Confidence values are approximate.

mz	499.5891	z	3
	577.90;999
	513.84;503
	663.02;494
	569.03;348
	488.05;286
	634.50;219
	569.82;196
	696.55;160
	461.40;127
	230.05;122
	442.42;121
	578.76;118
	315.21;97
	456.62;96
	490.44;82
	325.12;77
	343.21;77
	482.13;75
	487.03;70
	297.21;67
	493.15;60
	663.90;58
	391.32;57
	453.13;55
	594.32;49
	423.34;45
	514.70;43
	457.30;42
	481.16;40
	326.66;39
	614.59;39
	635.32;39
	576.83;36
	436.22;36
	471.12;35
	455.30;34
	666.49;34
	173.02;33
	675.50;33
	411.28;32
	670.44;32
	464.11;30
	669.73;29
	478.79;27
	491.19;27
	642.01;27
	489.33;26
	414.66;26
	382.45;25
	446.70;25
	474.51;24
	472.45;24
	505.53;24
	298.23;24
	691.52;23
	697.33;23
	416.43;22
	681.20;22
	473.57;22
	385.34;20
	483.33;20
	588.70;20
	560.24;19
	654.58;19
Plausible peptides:
#1 DGGLQNMEVHGLVK [0.99]
Mods: none; Elemental formula: C63H105N19O21S; Theoretical neutral mass: 1495.7453 Da; Mass error: +0.1 ppm; Intensity explained: 51%; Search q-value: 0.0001; Measured neutral mass: 1495.745 Da
Marked peaks: 416.43 [y_4], 456.62 [y_8++], 513.84 [y_9++], 577.90 [y_10++], 663.02 [y_12++], 442.42 [y_12+++], 461.40 [y_13+++], 173.02 [b_2], 230.05 [b_3], 343.21 [b_4], 471.12 [b_5], 315.21 [a_4], 634.50 [y_11++ or y_6-H2O]

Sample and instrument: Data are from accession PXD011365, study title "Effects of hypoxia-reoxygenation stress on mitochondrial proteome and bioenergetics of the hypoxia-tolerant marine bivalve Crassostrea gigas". Taxonomy: Magallana gigas. Sample conditions: material: gill mitochondria; extract: phosphoprotein-enriched mitochondrial proteins. The proteins were cleaved with trypsin. MS2 resolution: low (0.5 m/z tolerance).